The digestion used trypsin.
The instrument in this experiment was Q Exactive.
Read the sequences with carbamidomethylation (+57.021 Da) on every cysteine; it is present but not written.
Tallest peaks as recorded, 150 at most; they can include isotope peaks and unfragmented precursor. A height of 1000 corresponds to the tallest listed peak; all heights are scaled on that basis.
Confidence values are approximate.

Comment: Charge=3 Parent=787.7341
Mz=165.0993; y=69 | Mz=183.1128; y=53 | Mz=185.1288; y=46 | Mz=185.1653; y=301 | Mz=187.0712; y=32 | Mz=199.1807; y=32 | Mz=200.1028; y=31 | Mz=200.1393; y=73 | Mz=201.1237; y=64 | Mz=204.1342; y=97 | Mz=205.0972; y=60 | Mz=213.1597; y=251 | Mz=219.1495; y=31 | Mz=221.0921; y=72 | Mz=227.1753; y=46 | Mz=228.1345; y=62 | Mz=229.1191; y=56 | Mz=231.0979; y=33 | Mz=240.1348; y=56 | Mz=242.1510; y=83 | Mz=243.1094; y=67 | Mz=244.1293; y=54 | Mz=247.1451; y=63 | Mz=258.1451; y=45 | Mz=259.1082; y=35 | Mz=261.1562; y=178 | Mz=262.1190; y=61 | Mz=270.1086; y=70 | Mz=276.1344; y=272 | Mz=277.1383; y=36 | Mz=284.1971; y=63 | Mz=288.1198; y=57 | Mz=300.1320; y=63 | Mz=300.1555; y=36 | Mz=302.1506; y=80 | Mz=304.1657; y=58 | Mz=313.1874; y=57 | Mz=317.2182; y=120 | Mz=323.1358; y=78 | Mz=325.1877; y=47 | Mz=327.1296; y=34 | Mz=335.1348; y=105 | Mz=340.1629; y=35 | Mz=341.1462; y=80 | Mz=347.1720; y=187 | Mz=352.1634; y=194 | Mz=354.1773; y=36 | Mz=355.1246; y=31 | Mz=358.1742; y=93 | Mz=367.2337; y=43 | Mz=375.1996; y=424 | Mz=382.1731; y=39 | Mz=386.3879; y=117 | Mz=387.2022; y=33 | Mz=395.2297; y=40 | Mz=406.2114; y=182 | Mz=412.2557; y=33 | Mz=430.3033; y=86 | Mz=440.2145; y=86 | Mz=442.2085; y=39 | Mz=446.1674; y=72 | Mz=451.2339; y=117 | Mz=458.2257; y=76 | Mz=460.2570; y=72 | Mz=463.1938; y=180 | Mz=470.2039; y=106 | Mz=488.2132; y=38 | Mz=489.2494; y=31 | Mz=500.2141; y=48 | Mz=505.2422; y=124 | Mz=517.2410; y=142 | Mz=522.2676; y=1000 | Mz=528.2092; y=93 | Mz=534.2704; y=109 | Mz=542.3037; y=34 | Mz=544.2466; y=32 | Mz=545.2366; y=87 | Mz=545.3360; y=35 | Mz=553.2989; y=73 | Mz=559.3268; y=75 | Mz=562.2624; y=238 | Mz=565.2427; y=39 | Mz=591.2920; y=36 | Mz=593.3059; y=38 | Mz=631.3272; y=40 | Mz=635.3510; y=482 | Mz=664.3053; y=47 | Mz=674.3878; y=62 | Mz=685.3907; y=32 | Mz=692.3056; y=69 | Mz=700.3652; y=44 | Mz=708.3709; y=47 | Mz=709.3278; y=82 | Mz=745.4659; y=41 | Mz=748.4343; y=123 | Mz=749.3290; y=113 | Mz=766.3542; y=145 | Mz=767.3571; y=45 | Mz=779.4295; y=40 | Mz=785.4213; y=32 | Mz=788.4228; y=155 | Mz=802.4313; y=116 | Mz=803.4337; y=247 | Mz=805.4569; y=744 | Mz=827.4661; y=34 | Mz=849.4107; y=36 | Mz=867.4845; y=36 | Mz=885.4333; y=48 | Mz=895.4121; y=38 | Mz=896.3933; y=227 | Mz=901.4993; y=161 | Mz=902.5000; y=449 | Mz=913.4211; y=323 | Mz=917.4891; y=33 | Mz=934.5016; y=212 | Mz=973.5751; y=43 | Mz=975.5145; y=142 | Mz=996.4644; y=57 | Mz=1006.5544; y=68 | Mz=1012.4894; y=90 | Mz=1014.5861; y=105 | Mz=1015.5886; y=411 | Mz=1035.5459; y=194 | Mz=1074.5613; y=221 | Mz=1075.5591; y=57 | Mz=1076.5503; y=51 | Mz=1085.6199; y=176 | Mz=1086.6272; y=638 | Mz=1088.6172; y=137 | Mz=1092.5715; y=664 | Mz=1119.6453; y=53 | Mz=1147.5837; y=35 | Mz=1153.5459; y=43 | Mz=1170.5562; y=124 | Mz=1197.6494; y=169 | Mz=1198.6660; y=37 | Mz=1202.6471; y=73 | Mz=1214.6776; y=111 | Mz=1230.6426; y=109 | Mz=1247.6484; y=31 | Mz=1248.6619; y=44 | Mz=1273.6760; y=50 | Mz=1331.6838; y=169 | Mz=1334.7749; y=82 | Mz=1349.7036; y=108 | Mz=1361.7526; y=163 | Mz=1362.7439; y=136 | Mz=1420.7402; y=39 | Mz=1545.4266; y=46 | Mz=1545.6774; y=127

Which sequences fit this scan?
YGNQVFGFVTGVGTEGLIFNNK, probability 99%

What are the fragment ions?
* 183.1128 = internal VT-H2O
* 187.0712 = internal EG
* 199.1807 = internal LI-CO
* 200.1393 = internal QV-CO
* 201.1237 = internal VT
* 205.0972 = internal FG
* 219.1495 = internal VF-CO
* 221.0921 = b2
* 227.1753 = internal LI
* 228.1345 = internal QV
* 231.0979 = internal TE
* 240.1348 = internal VTG-H2O
* 243.1094 = internal NQ
* 244.1293 = y2-NH3
* 247.1451 = internal VF
* 258.1451 = internal VTG
* 261.1562 = y2
* 262.1190 = internal FN
* 270.1086 = internal GTE-H2O
* 284.1971 = internal GLI
* 288.1198 = internal GTE
* 300.1320 = internal GNQ
* 300.1555 = internal EGL
* 304.1657 = internal VFG
* 335.1348 = b3
* 352.1634 = internal FGF
* 358.1742 = y3-NH3
* 375.1996 = y3
* 446.1674 = b4-NH3
* 451.2339 = internal VFGF
* 463.1938 = b4
* 489.2494 = internal NQVF
* 505.2422 = y4-NH3
* 522.2676 = y4
* 534.2704 = a5
* 544.2466 = b5-H2O
* 545.2366 = b5-NH3
* 562.2624 = b5
* 635.3510 = y5
* 692.3056 = b6-NH3
* 709.3278 = b6
* 748.4343 = y6
* 749.3290 = b7-NH3
* 766.3542 = b7
* 767.3571 = b7 13C
* 805.4569 = y7
* 895.4121 = b8-H2O
* 896.3933 = b8-NH3
* 913.4211 = b8
* 934.5016 = y8
* 1012.4894 = b9
* 1035.5459 = y9
* 1074.5613 = y10-H2O
* 1075.5591 = y10-H2O 13C
* 1092.5715 = y10
* 1170.5562 = b11
* 1230.6426 = y12-H2O
* 1248.6619 = y12
* 1349.7036 = y13
Looks chimeric with: LVFQALVEQDLLGK, charge 2, m/z 786.95; its peaks: y2 204.1342, b2 213.1597, y3 317.2182, y4 430.3033, b5 559.3268, y7 802.4313, y8 901.4993, y9 1014.5861, y10 1085.6199